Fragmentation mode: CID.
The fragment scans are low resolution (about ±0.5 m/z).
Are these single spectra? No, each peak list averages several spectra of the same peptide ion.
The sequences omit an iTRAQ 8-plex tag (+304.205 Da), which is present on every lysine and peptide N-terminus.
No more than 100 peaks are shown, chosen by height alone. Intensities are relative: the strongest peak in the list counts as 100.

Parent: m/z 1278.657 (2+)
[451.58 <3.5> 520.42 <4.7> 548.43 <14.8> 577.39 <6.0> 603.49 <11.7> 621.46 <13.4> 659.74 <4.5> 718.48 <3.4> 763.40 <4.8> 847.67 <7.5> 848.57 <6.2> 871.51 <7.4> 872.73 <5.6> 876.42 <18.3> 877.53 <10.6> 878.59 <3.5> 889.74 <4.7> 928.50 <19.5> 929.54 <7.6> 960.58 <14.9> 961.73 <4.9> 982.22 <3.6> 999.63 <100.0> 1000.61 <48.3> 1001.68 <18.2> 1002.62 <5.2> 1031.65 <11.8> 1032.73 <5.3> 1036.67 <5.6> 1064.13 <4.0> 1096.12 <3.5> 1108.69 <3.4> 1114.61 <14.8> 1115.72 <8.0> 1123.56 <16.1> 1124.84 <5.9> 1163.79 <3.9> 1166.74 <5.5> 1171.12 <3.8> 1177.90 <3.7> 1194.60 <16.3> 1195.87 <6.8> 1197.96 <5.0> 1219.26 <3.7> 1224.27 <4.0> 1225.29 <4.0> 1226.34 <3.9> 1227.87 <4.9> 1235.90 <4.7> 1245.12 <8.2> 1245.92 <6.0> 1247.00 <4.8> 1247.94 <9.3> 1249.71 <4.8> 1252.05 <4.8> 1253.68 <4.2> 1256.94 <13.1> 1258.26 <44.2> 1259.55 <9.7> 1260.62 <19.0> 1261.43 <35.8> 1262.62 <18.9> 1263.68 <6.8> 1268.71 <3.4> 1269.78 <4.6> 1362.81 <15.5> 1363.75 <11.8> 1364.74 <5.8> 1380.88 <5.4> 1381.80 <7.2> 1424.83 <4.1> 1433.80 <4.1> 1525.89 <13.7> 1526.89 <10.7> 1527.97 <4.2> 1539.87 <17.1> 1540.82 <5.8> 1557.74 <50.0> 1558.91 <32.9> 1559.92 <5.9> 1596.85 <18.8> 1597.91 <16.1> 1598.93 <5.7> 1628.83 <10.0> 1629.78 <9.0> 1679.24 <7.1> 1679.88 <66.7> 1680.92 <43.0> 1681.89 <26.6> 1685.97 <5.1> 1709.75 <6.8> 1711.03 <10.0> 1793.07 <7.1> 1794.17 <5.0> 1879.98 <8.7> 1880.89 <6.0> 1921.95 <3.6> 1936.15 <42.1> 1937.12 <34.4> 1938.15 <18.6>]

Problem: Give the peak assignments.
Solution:
871.51 → y8
928.50 → y9 +G
999.63 → y10 +A
1114.61 → y11 +D
1261.43 → y12 +F
1362.81 → y13 +T
1525.89 → y14 +Y
763.40 → y14 2+
1596.85 → y15 +A
1936.15 → y18 +PEI
520.42 → b3 +SAG
621.46 → b4 +T
718.48 → b5 +P
847.67 → b6 +E
960.58 → b7 +I
1031.65 → b8 +A
1194.60 → b9 +Y
1557.74 → b12 +TFD
1628.83 → b13 +A
1685.97 → b14 +G
603.49 → b4-H2O
1424.83 → b11-H2O
1539.87 → b12-H2O
1879.98 → b16-NH3
1166.74 → a9
1269.78 → p-H2O 2+
929.54 → y9 iso1
961.73 → b7 iso1
1000.61 → y10 iso1
1032.73 → b8 iso1
1115.72 → y11 iso1
1262.62 → y12 iso1
1363.75 → y13 iso1
1526.89 → y14 iso1
1540.82 → b12-H2O iso1
1558.91 → b12 iso1
1597.91 → y15 iso1
1629.78 → b13 iso1
1880.89 → b16-NH3 iso1
1937.12 → y18 iso1

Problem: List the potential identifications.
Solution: SAGTPEIAYTFDAGPNAVMIAR
ID confidence: 99%